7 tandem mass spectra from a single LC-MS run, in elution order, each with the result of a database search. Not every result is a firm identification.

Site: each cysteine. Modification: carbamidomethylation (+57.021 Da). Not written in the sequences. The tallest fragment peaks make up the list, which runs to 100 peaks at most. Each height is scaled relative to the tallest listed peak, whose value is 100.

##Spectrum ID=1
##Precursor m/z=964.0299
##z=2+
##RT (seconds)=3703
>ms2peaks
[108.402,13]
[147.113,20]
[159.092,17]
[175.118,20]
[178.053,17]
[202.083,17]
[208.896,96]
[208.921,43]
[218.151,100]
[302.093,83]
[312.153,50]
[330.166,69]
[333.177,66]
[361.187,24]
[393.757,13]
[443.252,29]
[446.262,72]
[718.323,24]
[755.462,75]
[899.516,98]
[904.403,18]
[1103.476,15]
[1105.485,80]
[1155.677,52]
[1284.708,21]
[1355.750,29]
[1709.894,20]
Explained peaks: 218.151 = y2; 755.462 = y7; 446.262 = y4; 330.166 = b3; 333.177 = y3; 1155.677 = y11; 312.153 = b3-H2O; 1355.750 = y13; 443.252 = b4; 1284.708 = y12; 147.113 = y1
Best match: ISELQAEGNTKPIVIDAK picked at isotope +1 - 95%; else ISELQ(deam)AEGNTKPIVIDAK - 5%
A deamidated peptide is hard to tell from a heavier isotope of the unmodified one.

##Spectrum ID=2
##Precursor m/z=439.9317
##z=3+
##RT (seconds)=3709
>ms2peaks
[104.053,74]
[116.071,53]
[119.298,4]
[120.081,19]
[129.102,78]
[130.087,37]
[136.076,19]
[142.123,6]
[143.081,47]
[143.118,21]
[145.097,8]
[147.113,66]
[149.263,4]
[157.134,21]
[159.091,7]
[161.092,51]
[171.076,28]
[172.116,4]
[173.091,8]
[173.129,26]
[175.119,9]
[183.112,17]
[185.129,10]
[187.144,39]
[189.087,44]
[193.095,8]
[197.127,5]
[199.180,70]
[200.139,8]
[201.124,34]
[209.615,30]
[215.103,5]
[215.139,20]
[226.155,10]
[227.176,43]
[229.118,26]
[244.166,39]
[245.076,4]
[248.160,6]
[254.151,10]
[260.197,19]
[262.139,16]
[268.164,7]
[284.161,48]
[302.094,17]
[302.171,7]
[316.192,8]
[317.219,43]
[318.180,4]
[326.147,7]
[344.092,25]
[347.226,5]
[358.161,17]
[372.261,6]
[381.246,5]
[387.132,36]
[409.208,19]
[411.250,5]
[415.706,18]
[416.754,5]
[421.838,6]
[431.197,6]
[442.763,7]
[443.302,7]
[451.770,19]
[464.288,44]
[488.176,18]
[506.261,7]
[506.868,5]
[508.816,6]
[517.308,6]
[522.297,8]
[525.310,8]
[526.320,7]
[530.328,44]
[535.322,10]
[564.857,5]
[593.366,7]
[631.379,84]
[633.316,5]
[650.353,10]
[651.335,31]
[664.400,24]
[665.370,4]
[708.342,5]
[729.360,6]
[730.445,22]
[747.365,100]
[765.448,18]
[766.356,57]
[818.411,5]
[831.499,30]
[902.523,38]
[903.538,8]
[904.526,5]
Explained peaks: 631.379 = y6; 129.102 = y1-H2O; 147.113 = y1; 161.092 = a2; 284.161 = b3-H2O; 530.328 = y5; 189.087 = b2; 244.166 = y2; 902.523 = y9; 130.087 = y1-NH3; 831.499 = y8; 171.076 = b2-H2O; 730.445 = y7; 451.770 = y9++; 226.155 = y2-H2O; 316.192 = y6++; 443.302 = y4; 442.763 = y9-H2O++; 302.171 = b3; 372.261 = y3; 564.857 = y11++
Best match: STLLATVTSAKPK picked at isotope +1 - 99%

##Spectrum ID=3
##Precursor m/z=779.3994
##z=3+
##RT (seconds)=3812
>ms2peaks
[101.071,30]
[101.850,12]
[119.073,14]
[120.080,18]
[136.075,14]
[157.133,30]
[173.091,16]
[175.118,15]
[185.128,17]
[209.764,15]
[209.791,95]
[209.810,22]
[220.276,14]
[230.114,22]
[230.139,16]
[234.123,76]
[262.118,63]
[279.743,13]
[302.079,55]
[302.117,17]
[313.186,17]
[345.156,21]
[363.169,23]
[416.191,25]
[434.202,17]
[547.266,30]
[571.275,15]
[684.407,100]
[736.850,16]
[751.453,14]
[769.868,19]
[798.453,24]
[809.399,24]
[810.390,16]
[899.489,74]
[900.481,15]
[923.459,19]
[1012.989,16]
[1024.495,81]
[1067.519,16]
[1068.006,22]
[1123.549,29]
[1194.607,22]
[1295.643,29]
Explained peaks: 684.407 = y6; 899.489 = y8; 101.071 = imm. Q; 157.133 = a2; 547.266 = b10++; 798.453 = y7; 923.459 = y17-NH3++; 313.186 = b3; 185.128 = b2; 810.390 = b7-H2O; 1067.519 = y19-NH3++; 175.118 = y1
Best match: IAQCQNIGHAETITNPVIAER picked at isotope +1 - 90%

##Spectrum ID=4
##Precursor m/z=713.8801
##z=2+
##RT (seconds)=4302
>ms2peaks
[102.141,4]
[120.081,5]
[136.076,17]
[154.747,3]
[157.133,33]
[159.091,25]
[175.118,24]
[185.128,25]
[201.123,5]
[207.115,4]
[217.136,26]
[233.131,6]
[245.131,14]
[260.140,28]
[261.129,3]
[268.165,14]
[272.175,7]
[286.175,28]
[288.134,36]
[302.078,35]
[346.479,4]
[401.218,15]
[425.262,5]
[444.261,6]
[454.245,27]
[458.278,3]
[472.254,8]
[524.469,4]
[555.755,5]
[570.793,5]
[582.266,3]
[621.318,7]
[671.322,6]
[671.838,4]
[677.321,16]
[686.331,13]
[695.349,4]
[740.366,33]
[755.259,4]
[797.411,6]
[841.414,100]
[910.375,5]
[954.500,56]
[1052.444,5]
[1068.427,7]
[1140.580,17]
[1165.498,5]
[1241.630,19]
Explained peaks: 841.414 = y7; 954.500 = y8; 288.134 = internal TW; 740.366 = y6; 157.133 = a2; 260.140 = internal TW-CO; 286.175 = b3; 454.245 = b4-H2O; 185.128 = b2; 159.091 = imm. W; 175.118 = y1; 1241.630 = y10; 1140.580 = y9; 401.218 = internal ITW; 268.165 = b3-H2O; 472.254 = b4; 621.318 = y10++; 444.261 = a4; 570.793 = y9++; 425.262 = y3
Best match: AITWITGEEHIR picked at isotope +1 - 99%

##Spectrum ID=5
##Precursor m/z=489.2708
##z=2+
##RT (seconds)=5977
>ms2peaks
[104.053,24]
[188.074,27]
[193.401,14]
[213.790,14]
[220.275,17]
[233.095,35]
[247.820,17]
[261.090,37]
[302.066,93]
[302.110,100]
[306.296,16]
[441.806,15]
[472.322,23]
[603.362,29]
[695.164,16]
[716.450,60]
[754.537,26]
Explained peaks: 716.450 = y6; 261.090 = b2; 233.095 = a2; 603.362 = y5; 104.053 = imm. M; 472.322 = y4
Best match: MEIMALLR picked at isotope +1 - 85%

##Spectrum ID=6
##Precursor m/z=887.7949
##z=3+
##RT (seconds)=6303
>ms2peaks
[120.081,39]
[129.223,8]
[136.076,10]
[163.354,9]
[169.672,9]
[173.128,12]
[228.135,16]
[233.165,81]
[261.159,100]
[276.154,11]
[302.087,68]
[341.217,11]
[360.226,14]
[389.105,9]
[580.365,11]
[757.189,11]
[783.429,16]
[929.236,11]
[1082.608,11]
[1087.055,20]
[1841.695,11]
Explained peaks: 261.159 = b2; 233.165 = a2; 120.081 = imm. F; 783.429 = y7; 360.226 = b3; 276.154 = y2; 1082.608 = y10
Best match: IFVQTEMTQEELQSLVHVTAVEK picked at isotope +2 - 60%

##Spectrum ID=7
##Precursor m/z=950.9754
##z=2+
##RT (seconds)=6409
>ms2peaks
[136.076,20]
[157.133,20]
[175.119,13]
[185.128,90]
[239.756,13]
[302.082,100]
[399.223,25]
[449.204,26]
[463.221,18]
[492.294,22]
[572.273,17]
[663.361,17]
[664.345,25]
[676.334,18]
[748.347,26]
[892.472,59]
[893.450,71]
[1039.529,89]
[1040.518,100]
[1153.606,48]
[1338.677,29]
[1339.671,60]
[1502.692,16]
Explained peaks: 1040.518 = y10; 185.128 = b2; 893.450 = y9; 1339.671 = y13; 1153.606 = y11; 748.347 = b7; 449.204 = internal AVDY; 399.223 = b4; 664.345 = y6; 492.294 = y4; 136.076 = imm. Y; 157.133 = a2; 463.221 = internal YGEI; 175.119 = y1
Best match: IAVDYGEIFGTAGN(deam)GFIR - 95%

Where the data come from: Experimental condition: organism: Liquorilactobacillus hordei; strain: TMW 1.1822; material: whole culture cells; treatment: none (single culture); time: 10 hour; medium: water kefir medium. Protease for the digest: trypsin. Data were collected with HCD fragmentation on Q Exactive HF.